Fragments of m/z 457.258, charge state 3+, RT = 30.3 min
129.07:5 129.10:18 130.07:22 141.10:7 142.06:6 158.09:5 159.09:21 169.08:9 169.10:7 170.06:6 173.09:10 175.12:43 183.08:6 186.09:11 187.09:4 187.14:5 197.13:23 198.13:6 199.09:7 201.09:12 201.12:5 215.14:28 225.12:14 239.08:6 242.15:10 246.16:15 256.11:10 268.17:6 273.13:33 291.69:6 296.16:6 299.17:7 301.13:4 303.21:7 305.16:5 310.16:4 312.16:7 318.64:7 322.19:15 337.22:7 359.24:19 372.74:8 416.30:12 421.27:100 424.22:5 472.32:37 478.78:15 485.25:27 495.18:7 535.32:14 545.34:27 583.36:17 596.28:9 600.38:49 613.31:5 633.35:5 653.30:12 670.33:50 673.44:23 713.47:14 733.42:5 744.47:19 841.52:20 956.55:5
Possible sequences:
1) NWLDPAKEIKR (99%)
Mods: none
From protein: Band 4.1-like protein 2 (EPB41L2, O43491)
Protein's organism: Homo sapiens
Observed mass: 1368.752 Da
Interpreted peaks: 158.09 = y1-NH3+, 159.09 = imm(W), 175.12 = y1+, 273.13 = a2+, 301.13 = b2+, 303.21 = y2+, 337.22 = y5++, 372.74 = y6++, 416.30 = y3+, 421.27 = y7++, 478.78 = y8++, 535.32 = y9++, 545.34 = y4+, 673.44 = y5+, 744.47 = y6+, 841.52 = y7+, 956.55 = y8+

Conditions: Source organism: Homo sapiens. Conditions of this sample: material: lens fiber cells; extract: urea-insoluble fraction. enzyme=trypsin. Tandem mass spectra were obtained on Q Exactive by means of HCD fragmentation.